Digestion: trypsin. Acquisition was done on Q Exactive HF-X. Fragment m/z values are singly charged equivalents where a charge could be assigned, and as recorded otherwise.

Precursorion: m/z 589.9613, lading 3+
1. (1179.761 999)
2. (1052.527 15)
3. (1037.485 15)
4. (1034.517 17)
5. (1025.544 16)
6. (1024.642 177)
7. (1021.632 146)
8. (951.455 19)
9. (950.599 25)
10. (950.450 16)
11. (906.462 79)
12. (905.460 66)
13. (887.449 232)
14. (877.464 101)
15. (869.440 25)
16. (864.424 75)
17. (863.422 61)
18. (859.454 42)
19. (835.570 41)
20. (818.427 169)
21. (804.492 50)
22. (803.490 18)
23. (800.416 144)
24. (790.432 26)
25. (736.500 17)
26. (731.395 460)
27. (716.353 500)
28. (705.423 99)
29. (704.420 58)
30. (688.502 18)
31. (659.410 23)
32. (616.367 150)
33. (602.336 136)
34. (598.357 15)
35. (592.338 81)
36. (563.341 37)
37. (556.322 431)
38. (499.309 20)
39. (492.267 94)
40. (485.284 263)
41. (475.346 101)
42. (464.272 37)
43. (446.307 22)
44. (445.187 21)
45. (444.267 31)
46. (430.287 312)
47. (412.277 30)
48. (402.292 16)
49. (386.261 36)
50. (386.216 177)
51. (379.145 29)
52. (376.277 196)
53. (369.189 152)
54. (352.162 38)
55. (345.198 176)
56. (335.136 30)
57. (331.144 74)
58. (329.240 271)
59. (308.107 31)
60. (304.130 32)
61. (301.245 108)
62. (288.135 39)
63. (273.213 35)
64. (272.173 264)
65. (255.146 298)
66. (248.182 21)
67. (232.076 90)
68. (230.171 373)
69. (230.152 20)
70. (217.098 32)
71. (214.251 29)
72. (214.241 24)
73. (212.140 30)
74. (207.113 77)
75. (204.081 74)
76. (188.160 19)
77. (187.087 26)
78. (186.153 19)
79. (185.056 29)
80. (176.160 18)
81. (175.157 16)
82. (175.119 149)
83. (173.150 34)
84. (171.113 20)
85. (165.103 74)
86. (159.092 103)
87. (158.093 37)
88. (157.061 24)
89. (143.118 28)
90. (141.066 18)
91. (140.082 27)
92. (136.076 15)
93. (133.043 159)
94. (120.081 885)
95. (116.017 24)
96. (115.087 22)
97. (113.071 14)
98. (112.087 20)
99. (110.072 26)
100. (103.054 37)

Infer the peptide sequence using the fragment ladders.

Precursor record: m/z 589.9613 | charge 3+ | neutral mass 1766.862 Da.

y ions: C-terminus first, starting mass water plus a proton (19.018):
y1 175.119: +156.101 = R
y2 272.173: +97.054 = P
y3 386.216: +114.043 = N
y4 485.284: +99.068 = V
y5 556.322: +71.038 = A
y6 716.353: +160.031 = C(+57.02)
y7 863.422: +147.069 = F
y8 950.450: +87.028 = S
y9 1037.485: +87.035 = S
Delta (MH+ - last y): 730.38 = residues left unassigned

b series, read from the N-terminus, beginning at a proton (1.007):
b1 329.240: +328.233 = V with the terminal +229.16
b2 430.287: +101.047 = T
b3 616.367: +186.080 = W
b4 731.395: +115.028 = D
b5 818.427: +87.032 = S
b6 905.460: +87.033 = S
b7 1052.527: +147.067 = F

It matches [TMT6plex]-VTWDSSFC[Carbamidomethyl]AVNPR, which is 1766.861 Da by calculation.

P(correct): 99%
Fragment annotation: 112.09 immonium R-NH3; 120.08 immonium F; 133.04 immonium C(cam); 143.12 internal-AV-CO; 158.09 y1-NH3; 159.09 immonium W; 171.11 internal-AV; 175.12 y1; 204.08 internal-C[Carbamidomethyl]A-CO; 230.17 cleaved tag; 232.08 internal-C[Carbamidomethyl]A; 255.15 y2-NH3; 272.17 y2; 288.14 internal-TW; 301.25 a1; 308.11 internal-FC[Carbamidomethyl]; 329.24 b1; 331.14 internal-C[Carbamidomethyl]AV; 369.19 y3-NH3; 379.15 internal-FC[Carbamidomethyl]A; 386.22 y3; 402.29 a2; 412.28 b2-H2O; 430.29 b2; 445.19 internal-C[Carbamidomethyl]AVN; 485.28 y4; 556.32 y5; 598.36 b3-H2O; 616.37 b3; 716.35 y6; 731.40 b4; 790.43 a5; 800.42 b5-H2O; 818.43 b5; 863.42 y7; 877.46 a6; 887.45 b6-H2O; 905.46 b6; 950.45 y8; 951.46 y8 M+1; 1034.52 b7-H2O; 1037.49 y9; 1052.53 b7